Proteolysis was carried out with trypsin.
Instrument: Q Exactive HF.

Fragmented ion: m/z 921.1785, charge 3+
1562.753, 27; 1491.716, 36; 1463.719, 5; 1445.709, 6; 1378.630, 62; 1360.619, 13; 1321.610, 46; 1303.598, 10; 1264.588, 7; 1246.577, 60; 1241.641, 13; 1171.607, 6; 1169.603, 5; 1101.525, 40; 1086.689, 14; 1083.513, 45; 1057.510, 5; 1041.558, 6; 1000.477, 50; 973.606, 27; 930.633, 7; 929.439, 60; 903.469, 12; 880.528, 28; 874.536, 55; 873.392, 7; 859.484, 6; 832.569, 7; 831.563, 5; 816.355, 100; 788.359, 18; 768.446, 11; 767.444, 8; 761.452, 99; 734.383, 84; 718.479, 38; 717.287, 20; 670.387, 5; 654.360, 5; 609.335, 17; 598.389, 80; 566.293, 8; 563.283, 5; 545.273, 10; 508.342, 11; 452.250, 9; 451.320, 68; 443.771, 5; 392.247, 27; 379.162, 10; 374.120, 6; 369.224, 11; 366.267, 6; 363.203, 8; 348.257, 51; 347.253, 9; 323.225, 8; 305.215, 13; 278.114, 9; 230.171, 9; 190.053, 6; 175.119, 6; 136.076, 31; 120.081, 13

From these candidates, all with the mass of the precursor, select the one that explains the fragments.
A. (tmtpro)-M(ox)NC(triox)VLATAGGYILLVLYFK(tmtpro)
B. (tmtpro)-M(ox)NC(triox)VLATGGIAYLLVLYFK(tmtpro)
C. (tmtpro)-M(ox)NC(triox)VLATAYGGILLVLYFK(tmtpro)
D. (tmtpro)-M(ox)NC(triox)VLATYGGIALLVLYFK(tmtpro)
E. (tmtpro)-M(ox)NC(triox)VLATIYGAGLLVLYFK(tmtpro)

The answer is D.

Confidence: fairly high, 90%
Peak annotations: [(120.081, "immonium F"), (136.076, "immonium Y"), (278.114, "int. YGG"), (305.215, "intact tag"), (379.162, "int. TYGG"), (451.320, "y1"), (452.250, "b1"), (566.293, "b2"), (598.389, "y2"), (717.287, "b3"), (761.452, "y3"), (788.359, "a4"), (816.355, "b4"), (874.536, "y4"), (929.439, "b5"), (973.606, "y5"), (1000.477, "b6"), (1083.513, "b7-18"), (1086.689, "y6"), (1101.525, "b7"), (1246.577, "b8-18"), (1264.588, "b8"), (1303.598, "b9-18"), (1321.610, "b9"), (1360.619, "b10-18"), (1378.630, "b10"), (1463.719, "a11"), (1491.716, "b11"), (1562.753, "b12")]